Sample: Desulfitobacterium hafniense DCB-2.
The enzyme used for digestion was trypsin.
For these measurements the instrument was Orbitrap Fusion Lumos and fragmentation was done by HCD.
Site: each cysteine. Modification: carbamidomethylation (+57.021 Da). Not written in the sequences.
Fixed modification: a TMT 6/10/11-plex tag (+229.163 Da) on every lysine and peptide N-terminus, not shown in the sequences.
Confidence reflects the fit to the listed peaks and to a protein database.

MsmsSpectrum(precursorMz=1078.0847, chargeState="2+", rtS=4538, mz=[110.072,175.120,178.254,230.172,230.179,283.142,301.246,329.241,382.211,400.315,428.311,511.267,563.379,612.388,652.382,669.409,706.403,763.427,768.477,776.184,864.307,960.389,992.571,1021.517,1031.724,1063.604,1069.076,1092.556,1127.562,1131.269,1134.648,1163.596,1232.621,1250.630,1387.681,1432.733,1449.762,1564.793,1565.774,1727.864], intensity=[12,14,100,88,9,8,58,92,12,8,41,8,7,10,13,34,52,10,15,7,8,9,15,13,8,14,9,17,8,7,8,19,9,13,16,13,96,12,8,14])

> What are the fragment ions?
175.120: y1, 612.388: y5, 669.409: y6, 768.477: y7, 992.571: y9, 1063.604: y10, 1134.648: y11, 1449.762: y15, 1564.793: y16, 1727.864: y17, 329.241: b1, 428.311: b2, 706.403: b4, 763.427: b5, 1021.517: b8, 1092.556: b9, 1163.596: b10, 1250.630: b11, 1387.681: b12, 652.382: y6-17, 1432.733: y15-17, 1232.621: b11-18, 301.246: a1, 400.315: a2, 563.379: a3, 1069.076: precursor-18(2+), 283.142: internal-GPQ, 382.211: internal-VGPQ, 110.072: immonium H, 230.172: intact tag

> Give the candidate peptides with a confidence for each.
VVYDGSNGAASHVGPQVLR
How sure: very high, 99%

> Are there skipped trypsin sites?
Count: 0.

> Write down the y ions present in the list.
y1, y5, y6, y7, y9, y10, y11, y15, y16 and y17.

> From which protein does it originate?
Phosphoglucosamine mutase (glmM, Q24NW7), residues 175 to 193.

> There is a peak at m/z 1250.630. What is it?
m/z 1250.630 is labelled b11, which refers to the first 11 residues (VVYDGSNGAAS), charge 1+.